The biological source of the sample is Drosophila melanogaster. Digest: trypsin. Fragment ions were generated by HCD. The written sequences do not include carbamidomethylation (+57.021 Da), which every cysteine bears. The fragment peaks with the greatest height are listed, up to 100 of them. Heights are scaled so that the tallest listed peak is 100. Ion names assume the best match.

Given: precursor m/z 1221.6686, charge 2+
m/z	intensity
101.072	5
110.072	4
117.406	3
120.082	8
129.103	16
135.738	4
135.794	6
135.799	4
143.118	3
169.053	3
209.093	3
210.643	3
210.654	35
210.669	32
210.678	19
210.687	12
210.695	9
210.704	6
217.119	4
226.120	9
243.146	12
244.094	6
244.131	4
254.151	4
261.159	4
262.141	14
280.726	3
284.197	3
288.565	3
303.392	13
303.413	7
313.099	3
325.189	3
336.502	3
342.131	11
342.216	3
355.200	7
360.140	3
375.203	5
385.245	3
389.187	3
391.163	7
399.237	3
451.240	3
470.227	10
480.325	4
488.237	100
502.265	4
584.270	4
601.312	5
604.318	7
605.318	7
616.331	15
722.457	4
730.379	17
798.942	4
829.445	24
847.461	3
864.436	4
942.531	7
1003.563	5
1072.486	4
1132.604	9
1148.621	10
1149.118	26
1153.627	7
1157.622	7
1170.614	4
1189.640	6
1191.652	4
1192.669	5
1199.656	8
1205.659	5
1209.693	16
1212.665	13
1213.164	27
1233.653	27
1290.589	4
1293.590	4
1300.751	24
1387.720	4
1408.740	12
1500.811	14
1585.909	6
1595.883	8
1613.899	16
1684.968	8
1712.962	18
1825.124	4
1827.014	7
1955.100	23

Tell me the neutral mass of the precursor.
2441.323 Da, which is the difference m/z − 1.00728 multiplied by 2.

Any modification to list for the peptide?
No modifications to list.

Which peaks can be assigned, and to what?
- 262.141: y2+
- 488.237: y4+
- 616.331: y5+
- 730.379: y6+
- 829.445: y7+
- 942.531: y8+
- 1209.693: y11+
- 1595.883: y14+
- 847.461: b8+
- 1003.563: b9+
- 1132.604: b10+
- 1233.653: b11+
- 1387.720: b13+
- 1500.811: b14+
- 1613.899: b15+
- 1712.962: b16+
- 1827.014: b17+
- 1955.100: b18+
- 1148.621: b21++
- 129.103: y1-H2O+
- 244.131: y2-H2O+
- 470.227: y4-H2O+
- 1192.669: y11-NH3+
- 254.151: b3-H2O+
- 355.200: b4-H2O+
- 502.265: b5-H2O+
- 798.942: b15-NH3++
- 143.118: a2+
- 1205.659: a11+
- 1585.909: a15+
- 1684.968: a16+
- 1212.665: precursor-H2O++
- 1213.164: precursor-NH3++
- 243.146: int NK
- 261.159: int FI
- 284.197: int GLI
- 342.131: int PED
- 342.216: int VNK
- 120.082: Imm-F
- 1149.118: b21++ isotope

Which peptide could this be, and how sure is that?
GITTFIVDRETPGLIVNKPEDK (0.99)

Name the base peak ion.
m/z 488.237 is assigned as y4+, that is, the last 4 residues (PEDK), charge 1+.